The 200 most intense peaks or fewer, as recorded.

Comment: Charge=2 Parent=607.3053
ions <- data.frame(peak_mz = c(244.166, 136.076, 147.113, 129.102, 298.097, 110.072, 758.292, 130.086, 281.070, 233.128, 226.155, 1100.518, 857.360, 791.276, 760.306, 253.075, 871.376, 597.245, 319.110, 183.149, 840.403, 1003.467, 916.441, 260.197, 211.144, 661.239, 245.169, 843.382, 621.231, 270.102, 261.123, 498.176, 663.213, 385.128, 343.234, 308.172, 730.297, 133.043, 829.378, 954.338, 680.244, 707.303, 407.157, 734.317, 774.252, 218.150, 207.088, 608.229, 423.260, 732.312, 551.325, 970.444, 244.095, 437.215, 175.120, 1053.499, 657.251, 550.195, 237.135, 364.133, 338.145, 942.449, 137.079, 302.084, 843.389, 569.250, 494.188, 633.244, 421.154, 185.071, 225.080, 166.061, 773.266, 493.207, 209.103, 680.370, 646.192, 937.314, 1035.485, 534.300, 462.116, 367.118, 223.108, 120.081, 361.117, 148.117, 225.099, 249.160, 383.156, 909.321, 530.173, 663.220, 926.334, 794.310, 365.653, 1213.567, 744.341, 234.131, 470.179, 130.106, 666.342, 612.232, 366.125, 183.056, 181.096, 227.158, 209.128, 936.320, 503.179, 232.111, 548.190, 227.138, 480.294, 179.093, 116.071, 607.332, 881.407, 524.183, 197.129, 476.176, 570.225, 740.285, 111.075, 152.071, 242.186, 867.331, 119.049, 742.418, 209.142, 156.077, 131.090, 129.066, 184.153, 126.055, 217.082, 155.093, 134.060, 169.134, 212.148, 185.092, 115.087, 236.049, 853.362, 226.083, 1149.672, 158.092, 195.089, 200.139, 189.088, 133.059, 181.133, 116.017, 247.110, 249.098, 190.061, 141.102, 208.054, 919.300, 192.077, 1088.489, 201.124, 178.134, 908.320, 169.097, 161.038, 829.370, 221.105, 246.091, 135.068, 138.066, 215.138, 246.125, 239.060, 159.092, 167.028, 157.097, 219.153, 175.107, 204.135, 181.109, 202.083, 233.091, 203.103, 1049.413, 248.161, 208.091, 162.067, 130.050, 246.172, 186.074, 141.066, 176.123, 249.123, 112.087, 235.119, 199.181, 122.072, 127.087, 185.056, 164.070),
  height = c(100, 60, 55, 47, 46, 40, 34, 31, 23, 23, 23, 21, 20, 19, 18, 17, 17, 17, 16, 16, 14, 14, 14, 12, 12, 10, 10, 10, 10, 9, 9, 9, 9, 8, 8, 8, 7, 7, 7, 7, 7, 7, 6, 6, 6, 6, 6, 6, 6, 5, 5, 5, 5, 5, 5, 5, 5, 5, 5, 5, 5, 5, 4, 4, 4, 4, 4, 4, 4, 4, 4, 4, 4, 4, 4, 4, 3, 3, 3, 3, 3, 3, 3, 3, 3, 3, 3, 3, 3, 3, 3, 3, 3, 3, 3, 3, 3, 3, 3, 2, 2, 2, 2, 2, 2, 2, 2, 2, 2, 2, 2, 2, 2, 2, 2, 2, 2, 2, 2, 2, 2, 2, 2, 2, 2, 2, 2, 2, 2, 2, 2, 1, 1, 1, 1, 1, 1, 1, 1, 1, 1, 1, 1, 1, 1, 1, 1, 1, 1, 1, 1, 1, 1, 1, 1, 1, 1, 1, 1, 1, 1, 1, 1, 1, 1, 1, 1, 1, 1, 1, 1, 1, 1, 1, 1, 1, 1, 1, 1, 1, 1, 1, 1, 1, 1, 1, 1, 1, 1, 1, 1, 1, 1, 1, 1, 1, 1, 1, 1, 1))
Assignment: LPYC(+57.02)EAHVPK
Match probability: 99%
Not ruled out: none found
Chemical formula: C55H84N14O15S
Monoisotopic mass: 1212.5961 Da
Matched intensity: 52%
Cleavages seen: 9 of 9
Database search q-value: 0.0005
Precursor neutral mass: 1212.596 Da
Assigned peaks:
m/z 244.166: y2
m/z 136.076: imm. Y
m/z 147.113: y1
m/z 129.102: y1-18
m/z 110.072: imm. H
m/z 758.292: int. PYC(+57.02)EAH
m/z 130.086: y1-17
m/z 226.155: y2-18
m/z 1100.518: y9
m/z 871.376: b7
m/z 183.149: a2
m/z 840.403: y7
m/z 1003.467: y8
m/z 211.144: b2
m/z 245.169: y2 iso1
m/z 843.382: a7
m/z 621.231: int. PYC(+57.02)EA
m/z 498.176: int. C(+57.02)EAH
m/z 343.234: y3
m/z 308.172: int. AHV
m/z 133.043: imm. C(cam)
m/z 734.317: b6
m/z 551.325: y5
m/z 970.444: b8
m/z 437.215: int. EAHV
m/z 550.195: int. PYC(+57.02)E
m/z 338.145: int. EAH
m/z 942.449: a8
m/z 137.079: imm. Y iso1
m/z 421.154: int. PYC(+57.02)
m/z 680.370: y6
m/z 534.300: y5-17
m/z 361.117: int. C(+57.02)EA
m/z 148.117: y1 iso1
m/z 130.106: y1-18 iso1
m/z 227.158: y2-18 iso1
m/z 227.138: y2-17
m/z 480.294: y4
m/z 524.183: int. YC(+57.02)EA
m/z 111.075: imm. H iso1
m/z 131.090: y1-17 iso1
m/z 184.153: a2 iso1
m/z 212.148: b2 iso1
m/z 853.362: b7-18
m/z 246.172: y2 iso2

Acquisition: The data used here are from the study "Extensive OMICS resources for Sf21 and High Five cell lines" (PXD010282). Organisms in this study: Spodoptera frugiperda and Trichoplusia ni. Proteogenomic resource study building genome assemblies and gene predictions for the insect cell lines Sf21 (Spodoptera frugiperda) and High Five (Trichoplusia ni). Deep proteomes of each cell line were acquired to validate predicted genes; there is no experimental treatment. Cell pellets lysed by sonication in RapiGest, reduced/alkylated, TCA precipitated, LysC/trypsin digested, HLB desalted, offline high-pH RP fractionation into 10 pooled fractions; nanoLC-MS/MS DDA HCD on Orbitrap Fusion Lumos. Sample details: strain: Sf21; material: cells; extract: tryptic peptides, high pH reversed-phase prefractionated; method: MaxQuant Andromeda peak list, HCD FTMS. The peptides come from proteins digested with trypsin. Charge deconvolution was applied to those fragments whose charge was readable.